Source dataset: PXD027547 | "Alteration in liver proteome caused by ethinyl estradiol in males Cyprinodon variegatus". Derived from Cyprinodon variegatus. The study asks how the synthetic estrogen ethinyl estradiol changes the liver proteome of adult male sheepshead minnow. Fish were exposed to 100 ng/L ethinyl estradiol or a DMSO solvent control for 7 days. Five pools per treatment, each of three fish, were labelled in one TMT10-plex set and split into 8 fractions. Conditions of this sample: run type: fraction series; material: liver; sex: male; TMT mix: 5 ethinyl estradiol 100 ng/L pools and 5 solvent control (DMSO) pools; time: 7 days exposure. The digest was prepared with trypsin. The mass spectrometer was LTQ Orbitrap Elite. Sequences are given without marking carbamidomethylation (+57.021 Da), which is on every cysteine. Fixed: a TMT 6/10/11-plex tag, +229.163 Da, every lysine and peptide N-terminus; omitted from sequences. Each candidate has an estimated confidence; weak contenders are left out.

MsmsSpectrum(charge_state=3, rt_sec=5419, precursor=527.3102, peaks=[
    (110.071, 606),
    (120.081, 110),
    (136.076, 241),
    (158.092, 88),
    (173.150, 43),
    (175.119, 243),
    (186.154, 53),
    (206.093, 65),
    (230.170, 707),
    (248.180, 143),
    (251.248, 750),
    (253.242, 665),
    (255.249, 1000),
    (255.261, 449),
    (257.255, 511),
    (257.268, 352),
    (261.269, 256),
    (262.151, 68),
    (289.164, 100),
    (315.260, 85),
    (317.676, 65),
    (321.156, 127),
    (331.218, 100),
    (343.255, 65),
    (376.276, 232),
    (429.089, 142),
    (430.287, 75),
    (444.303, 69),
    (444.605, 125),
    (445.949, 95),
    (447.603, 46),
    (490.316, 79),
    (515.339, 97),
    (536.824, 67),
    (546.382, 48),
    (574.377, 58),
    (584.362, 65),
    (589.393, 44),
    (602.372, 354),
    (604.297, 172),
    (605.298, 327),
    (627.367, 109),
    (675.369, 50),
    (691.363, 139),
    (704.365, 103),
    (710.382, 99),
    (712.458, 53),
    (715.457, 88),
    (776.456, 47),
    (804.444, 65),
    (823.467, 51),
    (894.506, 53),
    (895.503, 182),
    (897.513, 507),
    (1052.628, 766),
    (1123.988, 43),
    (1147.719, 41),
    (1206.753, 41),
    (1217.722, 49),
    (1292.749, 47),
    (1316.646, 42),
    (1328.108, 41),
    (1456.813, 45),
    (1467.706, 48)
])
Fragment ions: 230.170 = intact tag, 376.276 = y(1), 691.363 = b(5), 627.367 = b(5)-CH4SO, 331.218 = b(1), 430.287 = b(2), 804.444 = b(6), 546.382 = y(3), 776.456 = a(6)
Sequences that fit:
  TVM(ox)GGLETAVK, 0.90
Formula: C63[13C]8H124N14[15N]2O21S | Share of listed intensity explained: 13% | Bonds covered: 6 of 10 | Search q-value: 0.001 | Precursor neutral mass: 1578.909 Da | Order not fixed by the main ion series: M3-G5, E7-T8, A9-V10